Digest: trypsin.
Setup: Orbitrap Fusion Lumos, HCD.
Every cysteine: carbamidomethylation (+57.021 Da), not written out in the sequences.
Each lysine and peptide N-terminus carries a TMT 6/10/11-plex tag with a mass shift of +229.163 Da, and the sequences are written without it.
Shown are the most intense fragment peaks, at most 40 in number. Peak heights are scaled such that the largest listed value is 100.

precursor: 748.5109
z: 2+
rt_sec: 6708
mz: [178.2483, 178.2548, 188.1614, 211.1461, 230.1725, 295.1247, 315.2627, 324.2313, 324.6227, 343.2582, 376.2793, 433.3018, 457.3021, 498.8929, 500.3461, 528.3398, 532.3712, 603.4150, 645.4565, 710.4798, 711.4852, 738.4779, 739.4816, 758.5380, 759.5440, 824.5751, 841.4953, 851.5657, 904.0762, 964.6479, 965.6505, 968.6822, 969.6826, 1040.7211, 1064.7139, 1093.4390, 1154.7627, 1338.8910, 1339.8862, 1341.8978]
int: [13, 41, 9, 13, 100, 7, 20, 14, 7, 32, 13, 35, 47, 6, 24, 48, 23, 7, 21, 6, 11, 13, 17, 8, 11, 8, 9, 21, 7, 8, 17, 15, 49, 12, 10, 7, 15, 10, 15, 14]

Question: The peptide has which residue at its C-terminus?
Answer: Lysine, i.e. K.

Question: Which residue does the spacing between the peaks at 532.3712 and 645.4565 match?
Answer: The match is leucine or isoleucine (L/I): gap 113.0853, residue mass 113.0841.

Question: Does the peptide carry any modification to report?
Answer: No, nothing to report.

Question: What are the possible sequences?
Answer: LNAPLLLVGK
Certainty: 99%
Close rivals: -

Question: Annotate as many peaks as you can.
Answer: 211.1461 PL internal, 230.1725 whole tag, 315.2627 a1, 324.2313 PLL internal, 343.2582 b1, 376.2793 y1, 433.3018 y2, 457.3021 b2, 500.3461 a3, 528.3398 b3, 532.3712 y3, 645.4565 y4, 710.4798 a5, 738.4779 b5, 758.5380 y5, 851.5657 b6, 964.6479 b7, 968.6822 y7

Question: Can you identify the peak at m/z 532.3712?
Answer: What appears at m/z 532.3712 is y3, namely the last 3 residues (VGK), charge 1+.

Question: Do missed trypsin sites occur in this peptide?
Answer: There are none.

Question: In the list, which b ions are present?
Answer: b1, b2, b3, b5, b6 and b7.